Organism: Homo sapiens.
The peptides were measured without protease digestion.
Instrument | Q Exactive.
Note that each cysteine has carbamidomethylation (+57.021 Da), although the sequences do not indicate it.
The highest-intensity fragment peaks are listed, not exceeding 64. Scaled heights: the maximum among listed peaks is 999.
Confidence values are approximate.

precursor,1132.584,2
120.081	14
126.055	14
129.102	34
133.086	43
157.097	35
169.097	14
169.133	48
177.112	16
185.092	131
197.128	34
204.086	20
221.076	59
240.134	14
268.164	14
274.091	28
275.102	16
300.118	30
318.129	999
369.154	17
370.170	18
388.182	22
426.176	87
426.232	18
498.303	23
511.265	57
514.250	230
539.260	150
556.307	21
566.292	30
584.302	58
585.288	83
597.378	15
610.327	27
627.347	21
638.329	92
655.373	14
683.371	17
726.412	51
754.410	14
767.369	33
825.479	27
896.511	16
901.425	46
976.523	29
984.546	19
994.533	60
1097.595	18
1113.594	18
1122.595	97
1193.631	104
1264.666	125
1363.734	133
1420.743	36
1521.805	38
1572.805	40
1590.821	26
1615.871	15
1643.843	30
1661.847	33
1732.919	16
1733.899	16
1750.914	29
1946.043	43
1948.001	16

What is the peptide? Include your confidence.
(pyro)-QWAGLVEKVQAAVGTSAAPVPSD (99%)

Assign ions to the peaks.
{"y_2": 221.076, "y_3": 318.129, "y_5": 514.250, "y_6": 585.288, "y_10": 901.425, "b_3": 369.154, "b_4": 426.176, "b_5": 539.260, "b_6": 638.329, "b_7": 767.369, "b_9": 994.533, "b_10": 1122.595, "b_11": 1193.631, "b_12": 1264.666, "b_13": 1363.734, "b_14": 1420.743, "b_15": 1521.805, "b_18": 1750.914, "y_3-H2O": 300.118, "b_9-H2O": 976.523, "b_16-H2O": 1590.821, "b_17-H2O": 1661.847, "a_5": 511.265, "int. VG-CO": 129.102, "int. VG": 157.097, "int. AP": 169.097, "int. PV-CO": 169.133, "int. PS": 185.092, "int. PV": 197.128, "int. AAP": 240.134, "int. APV": 268.164}

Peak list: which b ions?
b3, b4, b5, b6, b7, b9, b10, b11, b12, b13, b14, b15 and b18.

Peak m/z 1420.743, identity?
The identity of the m/z 1420.743 peak is b_14: the first 14 residues (QWAGLVEKVQAAVG), charge 1+.